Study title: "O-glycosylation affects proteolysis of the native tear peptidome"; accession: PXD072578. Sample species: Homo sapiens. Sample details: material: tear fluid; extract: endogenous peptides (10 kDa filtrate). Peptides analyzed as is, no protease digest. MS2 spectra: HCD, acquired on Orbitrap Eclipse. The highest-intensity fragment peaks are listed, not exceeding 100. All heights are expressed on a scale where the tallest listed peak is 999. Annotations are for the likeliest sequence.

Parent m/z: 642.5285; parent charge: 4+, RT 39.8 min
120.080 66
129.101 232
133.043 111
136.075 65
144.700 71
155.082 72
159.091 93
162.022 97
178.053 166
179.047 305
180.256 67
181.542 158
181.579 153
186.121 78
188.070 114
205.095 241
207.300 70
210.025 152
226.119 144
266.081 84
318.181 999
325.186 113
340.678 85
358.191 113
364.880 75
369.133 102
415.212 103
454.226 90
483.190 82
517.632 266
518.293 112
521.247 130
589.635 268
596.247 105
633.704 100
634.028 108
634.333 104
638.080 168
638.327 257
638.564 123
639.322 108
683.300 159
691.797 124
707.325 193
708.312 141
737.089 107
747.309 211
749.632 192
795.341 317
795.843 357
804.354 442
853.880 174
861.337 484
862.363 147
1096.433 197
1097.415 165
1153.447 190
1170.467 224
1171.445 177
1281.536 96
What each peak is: y1 +C[Carbamidomethyl] 179.047, y2 +S 266.081, y7 861.337, b4 521.247, b5 +W 707.325, b8 +C[Carbamidomethyl]ND 1096.433, b9 +G 1153.447, b10 +K 1281.536, b11(2+) +T 691.797, b14(2+) +PGA 804.354, b15(2+) +V 853.880, b14-18(2+) 795.341, b14-17(2+) 795.843, int(PGA) 226.119, int(PGAV) 325.186, int(AC[Carbamidomethyl]H) 369.133, C(cam) immonium 133.043, Y immonium 136.075, W immonium 159.091
Peptide call: NSRYWC[Carbamidomethyl]NDGKTPGAVNAC[Carbamidomethyl]HLSC[Carbamidomethyl], probability 90%
Chemical formula: C105H159N35O35S3 | Theoretical neutral mass: 2566.0900 Da | Backbone bonds with an ion: 10 of 21 | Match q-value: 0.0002 | Source protein: Lysozyme C (LYZ, P61626) | Residues: 78-99 | Species: Homo sapiens